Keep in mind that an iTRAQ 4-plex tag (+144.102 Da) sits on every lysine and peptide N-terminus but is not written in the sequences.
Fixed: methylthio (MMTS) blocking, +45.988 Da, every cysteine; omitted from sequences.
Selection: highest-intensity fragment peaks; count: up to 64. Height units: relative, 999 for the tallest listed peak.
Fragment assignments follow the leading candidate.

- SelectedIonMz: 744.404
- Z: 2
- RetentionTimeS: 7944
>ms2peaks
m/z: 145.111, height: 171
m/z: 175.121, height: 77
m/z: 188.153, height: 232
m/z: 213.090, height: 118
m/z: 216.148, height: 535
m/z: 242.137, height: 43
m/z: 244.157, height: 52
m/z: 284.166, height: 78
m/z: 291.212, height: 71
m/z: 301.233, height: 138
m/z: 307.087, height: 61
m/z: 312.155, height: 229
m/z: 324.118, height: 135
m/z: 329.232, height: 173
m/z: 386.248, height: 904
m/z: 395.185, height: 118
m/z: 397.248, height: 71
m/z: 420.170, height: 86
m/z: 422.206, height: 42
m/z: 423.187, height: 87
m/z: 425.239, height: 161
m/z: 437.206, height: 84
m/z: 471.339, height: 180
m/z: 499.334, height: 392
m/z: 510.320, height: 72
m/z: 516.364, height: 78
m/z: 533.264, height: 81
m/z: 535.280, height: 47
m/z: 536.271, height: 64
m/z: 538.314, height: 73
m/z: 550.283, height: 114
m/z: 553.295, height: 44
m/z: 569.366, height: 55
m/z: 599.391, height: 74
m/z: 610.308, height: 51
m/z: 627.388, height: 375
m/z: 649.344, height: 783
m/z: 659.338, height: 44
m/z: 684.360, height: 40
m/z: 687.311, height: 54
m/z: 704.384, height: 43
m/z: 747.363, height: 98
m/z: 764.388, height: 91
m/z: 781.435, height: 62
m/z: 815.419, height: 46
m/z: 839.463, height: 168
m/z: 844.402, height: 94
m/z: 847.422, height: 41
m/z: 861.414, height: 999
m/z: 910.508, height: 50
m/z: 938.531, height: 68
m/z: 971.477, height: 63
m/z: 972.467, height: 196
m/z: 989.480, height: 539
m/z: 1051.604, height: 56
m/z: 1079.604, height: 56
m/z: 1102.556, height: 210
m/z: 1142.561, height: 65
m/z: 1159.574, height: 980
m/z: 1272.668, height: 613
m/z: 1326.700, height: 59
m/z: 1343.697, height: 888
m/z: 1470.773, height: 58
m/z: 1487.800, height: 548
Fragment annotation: 175.121 y1, 188.153 a1, 216.148 b1, 301.233 a2, 307.087 y2-NH3, 312.155 internal PDV, 324.118 y2, 329.232 b2, 386.248 b3, 420.170 y3-NH3, 422.206 y7-H2O++, 437.206 y3, 471.339 a4, 499.334 b4, 533.264 y4-NH3, 550.283 y4, 599.391 a5, 627.388 b5, 649.344 y5, 687.311 internal PDVLLC, 747.363 y6-NH3, 764.388 y6, 839.463 b7, 844.402 y7-NH3, 861.414 y7, 938.531 b8, 971.477 y8-H2O, 972.467 y8-NH3, 989.480 y8, 1051.604 b9, 1102.556 y9, 1142.561 y10-NH3, 1159.574 y10, 1272.668 y11, 1487.800 parent
Likeliest peptide: AIGIQPDVLLCR
Conf.: very strong, 99%
PTMs: only the fixed ones | Elemental formula: C62[13C]3H114N17[15N]O17S2 | Calculated monoisotopic mass: 1486.8122 Da | Matched intensity: 77% | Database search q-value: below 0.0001 | Residues whose order the peaks leave open: none

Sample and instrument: The origin of the sample is Acidithiobacillus ferrooxidans ATCC 53993. Recorded for this sample: strain: ATCC 53993; material: cells; itraq mix: control (114), adapted to 100 mM CdSO4 (115), 60 min shock in 75 mM CdSO4 (116). The proteins had been digested by trypsin. Spectra were acquired on TripleTOF 5600.